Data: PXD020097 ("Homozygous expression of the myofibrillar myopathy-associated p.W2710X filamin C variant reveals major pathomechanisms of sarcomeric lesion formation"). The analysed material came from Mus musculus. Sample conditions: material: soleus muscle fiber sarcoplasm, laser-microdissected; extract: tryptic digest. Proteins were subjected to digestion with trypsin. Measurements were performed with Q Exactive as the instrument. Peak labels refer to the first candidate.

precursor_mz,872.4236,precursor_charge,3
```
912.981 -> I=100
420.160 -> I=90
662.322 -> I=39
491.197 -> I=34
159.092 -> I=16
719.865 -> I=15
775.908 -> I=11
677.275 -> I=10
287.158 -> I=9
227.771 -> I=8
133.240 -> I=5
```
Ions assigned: 912.981 = y17(2+), 420.160 = b3 +C[Pyro-carbamidomethyl]YL, 491.197 = b4 +A, 677.275 = b5 +W, 159.092 = imm. W
Putative IDs:
#1 C[Pyro-carbamidomethyl]YLAWNPPLQDGGASISHYIIEK (confidence 40%)
Neutral mass: 2614.249 Da